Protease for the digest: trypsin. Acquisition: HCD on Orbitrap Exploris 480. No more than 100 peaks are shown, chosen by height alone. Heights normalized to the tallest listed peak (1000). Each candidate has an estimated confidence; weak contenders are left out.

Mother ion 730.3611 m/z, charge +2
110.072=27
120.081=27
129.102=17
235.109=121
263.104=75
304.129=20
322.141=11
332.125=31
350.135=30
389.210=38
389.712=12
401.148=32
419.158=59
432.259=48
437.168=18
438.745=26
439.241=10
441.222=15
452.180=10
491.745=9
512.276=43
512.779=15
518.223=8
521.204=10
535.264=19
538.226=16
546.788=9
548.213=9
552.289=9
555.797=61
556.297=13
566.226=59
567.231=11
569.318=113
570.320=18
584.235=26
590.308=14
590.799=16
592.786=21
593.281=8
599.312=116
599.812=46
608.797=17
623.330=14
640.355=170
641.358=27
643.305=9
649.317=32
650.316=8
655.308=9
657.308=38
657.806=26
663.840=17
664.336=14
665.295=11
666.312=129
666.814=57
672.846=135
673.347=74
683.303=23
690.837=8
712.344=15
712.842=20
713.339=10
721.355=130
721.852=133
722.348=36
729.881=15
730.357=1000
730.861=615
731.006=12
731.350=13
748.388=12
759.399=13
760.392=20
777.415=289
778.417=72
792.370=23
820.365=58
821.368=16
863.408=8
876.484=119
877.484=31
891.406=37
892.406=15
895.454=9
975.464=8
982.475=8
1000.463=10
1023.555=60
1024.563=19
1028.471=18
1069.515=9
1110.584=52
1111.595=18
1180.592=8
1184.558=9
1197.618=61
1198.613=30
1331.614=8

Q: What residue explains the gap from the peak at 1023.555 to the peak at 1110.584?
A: gap=87.029; residue=serine (S); residue mass=87.032

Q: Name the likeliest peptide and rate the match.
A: DFSSFVHAHREK 0.99

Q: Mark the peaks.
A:
730.357: precursor(2+)
730.861: precursor(2+) iso1
777.415: y6
640.355: y5
672.846: y11(2+)
721.852: precursor-17(2+)
721.355: precursor-18(2+)
235.109: a2
876.484: y7
599.312: y10(2+)
569.318: y4
263.104: b2
673.347: y11(2+) iso1
778.417: y6 iso1
1197.618: y10
555.797: y9(2+)
1023.555: y8
419.158: b4-18
566.226: b5-18
820.365: b7
1110.584: y9
432.259: y3
599.812: y10(2+) iso1
512.276: y8(2+)
657.308: b11(2+)
389.210: y6(2+)
891.406: b8
722.348: precursor-17(2+) iso1
332.125: b3-18
877.484: y7 iso1
350.135: b3
1198.613: y10 iso1
110.072: Imm-H
641.358: y5 iso1
120.081: Imm-F
584.235: b5
657.806: b11(2+) iso1
438.745: y7(2+)
683.303: b6
792.370: a7
592.786: b10(2+)
760.392: y6-17
1024.563: y8 iso1
570.320: y4 iso1
437.168: b4
1028.471: b9
1111.595: y9 iso1
129.102: y1-18
663.840: y11-18(2+)
590.799: y10-17(2+)
821.368: b7 iso1
892.406: b8 iso1
512.779: y8(2+) iso1
664.336: y11-18(2+) iso1
623.330: y5-17
590.308: y10-18(2+)
759.399: y6-18
556.297: y9(2+) iso1
389.712: y6(2+) iso1
322.141: a3
665.295: b6-18
567.231: b5-18 iso1
1000.463: a9
655.308: a6
546.788: y9-18(2+)
552.289: y4-17
1184.558: b10
863.408: a8
1180.592: y10-17

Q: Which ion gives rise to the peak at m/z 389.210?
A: Assignment for m/z 389.210: y6(2+), i.e. the last 6 residues (HAHREK), charge 2+.

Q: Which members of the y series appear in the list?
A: y3, y4, y5, y6, y7, y8, y9, y10 and y11.